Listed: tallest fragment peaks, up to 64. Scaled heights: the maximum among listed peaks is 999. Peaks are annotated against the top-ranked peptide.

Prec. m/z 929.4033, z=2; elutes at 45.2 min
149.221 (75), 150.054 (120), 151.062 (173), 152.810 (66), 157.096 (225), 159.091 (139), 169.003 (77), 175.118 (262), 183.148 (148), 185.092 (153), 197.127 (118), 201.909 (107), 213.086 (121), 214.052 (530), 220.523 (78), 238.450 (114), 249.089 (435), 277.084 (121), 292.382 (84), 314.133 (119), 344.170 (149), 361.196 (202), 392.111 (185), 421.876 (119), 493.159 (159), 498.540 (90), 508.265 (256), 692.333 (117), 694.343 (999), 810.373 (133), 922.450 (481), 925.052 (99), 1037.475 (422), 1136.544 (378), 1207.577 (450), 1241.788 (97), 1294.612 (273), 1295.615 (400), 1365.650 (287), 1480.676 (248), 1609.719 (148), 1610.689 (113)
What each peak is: y1 = 175.12, y2 = 361.20, y3 = 508.27, y4 = 694.34, y6 = 922.45, y7 = 1037.48, y8 = 1136.54, y9 = 1207.58, y10 = 1294.61, y11 = 1365.65, y12 = 1480.68, y13 = 1609.72, b2 = 249.09, b4 = 493.16, y2-17 = 344.17, b2-64 = 185.09, b3-64 = 314.13, internal M(+15.99)E = 277.08, internal M(+15.99)ED = 392.11, immonium W = 159.09, y10 M+1 = 1295.62
Leading candidate: TM(+15.99)EDASAVDLDWFWR, probability 0.99
Molecular formula: C83H116N20O27S; Mass error: -6.4 ppm; Intensity explained: 69%; Cleavages seen: 12 of 14; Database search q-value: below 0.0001; Protein match: Aminopeptidase N-like protein (Fjoh_1773, A5FJ10); Taxon: Flavobacterium johnsoniae; Neutral mass: 1856.792 Da; Residues the ladder does not order: T1-M2, L10-D11

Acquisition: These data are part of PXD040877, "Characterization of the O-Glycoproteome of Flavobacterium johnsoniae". The sample analysed here came from Flavobacterium johnsoniae UW101. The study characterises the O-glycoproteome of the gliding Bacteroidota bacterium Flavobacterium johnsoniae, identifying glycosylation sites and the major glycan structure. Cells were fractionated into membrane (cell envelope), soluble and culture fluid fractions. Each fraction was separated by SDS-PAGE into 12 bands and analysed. The sample: strain: UW101; material: soluble fraction; extract: SDS-PAGE gel bands, trypsin digest. Digestion: trypsin. Acquisition instrument: Orbitrap Fusion Lumos.